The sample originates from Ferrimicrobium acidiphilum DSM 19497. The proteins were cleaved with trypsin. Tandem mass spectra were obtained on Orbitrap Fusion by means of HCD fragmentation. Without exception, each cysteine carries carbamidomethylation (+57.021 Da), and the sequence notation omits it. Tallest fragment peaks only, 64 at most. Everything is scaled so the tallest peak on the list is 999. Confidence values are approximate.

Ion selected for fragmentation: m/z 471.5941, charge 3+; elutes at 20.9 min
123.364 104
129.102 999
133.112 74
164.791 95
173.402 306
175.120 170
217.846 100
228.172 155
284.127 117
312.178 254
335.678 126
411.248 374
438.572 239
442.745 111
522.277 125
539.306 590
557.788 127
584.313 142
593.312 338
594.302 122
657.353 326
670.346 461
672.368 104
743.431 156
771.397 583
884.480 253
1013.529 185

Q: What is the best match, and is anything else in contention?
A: VKATELTMQVHR
Certainty: 99%

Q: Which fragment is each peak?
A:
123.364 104 ?
129.102 999 ?
133.112 74 ?
164.791 95 ?
173.402 306 ?
175.120 170 y1
217.846 100 ?
228.172 155 b2
284.127 117 ?
312.178 254 y2
335.678 126 y5²⁺
411.248 374 y3
438.572 239 y11³⁺
442.745 111 y7²⁺
522.277 125 y4-NH3
539.306 590 y4
557.788 127 y9²⁺
584.313 142 ?
593.312 338 y10²⁺
594.302 122 ?
657.353 326 y11²⁺
670.346 461 y5
672.368 104 ?
743.431 156 b7
771.397 583 y6
884.480 253 y7
1013.529 185 y8